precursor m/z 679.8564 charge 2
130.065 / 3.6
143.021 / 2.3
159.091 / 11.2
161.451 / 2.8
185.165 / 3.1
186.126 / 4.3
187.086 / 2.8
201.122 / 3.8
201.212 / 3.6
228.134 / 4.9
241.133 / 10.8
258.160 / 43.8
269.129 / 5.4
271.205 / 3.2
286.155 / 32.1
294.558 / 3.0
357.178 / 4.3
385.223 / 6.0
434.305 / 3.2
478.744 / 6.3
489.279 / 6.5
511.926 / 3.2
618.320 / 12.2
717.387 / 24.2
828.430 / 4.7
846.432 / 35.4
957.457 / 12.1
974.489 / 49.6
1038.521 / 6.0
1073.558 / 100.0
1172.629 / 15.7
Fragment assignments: immonium W 159.091, SL internal 201.122, VQ internal 228.134, a2 258.160, b2 286.155, VQE internal 357.178, b3 385.223, y8-H2O(2+) 478.744, y4 489.279, y5 618.320, y6 717.387, y7 846.432, y8-NH3 957.457, y8 974.489, y9 1073.558, y10 1172.629
Sequence: WVVQEVENSLR (confidence 99%)
Elemental formula: C60H95N17O19; Precursor mass error: -0.6 ppm; Intensity explained: 86%; Bonds covered: 7 of 10; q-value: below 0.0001; Protein's organism: Ferrimicrobium acidiphilum; Measured neutral mass: 1357.698 Da

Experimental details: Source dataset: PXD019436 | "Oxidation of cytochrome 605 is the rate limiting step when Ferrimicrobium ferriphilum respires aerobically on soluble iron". The material is from Ferrimicrobium acidiphilum DSM 19497. Recorded for this sample: strain: DSM 19497; material: cells. Digestion protease: trypsin. Spectra from Orbitrap Fusion, fragmentation method HCD.